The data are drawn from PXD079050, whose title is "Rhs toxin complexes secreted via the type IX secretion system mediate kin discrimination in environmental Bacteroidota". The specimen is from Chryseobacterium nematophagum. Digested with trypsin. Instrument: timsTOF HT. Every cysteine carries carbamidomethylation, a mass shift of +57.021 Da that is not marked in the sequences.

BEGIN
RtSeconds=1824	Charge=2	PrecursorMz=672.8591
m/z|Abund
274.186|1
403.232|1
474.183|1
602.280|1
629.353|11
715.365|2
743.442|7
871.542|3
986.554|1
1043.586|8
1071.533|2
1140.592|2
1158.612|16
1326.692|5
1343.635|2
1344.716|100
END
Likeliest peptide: SVDGDKINLEVR 0.99
Monoisotopic mass: 1343.7045 Da; Share of listed intensity explained: 96%; Cleavages seen: 9 of 11; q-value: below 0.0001; From protein: Outer membrane protein assembly factor BamA (bamA, A0A3M7TE86); Measured neutral mass: 1343.704 Da; Residues the ladder does not order: N8-L9, V11-R12
What each peak is:
mz,ion
274.186,y2
403.232,y3
474.183,b5
602.280,b6
629.353,y11 2+
715.365,b7
743.442,y6
871.542,y7
986.554,y8
1043.586,y9
1071.533,b10
1140.592,y10-H2O
1158.612,y10
1344.716,prec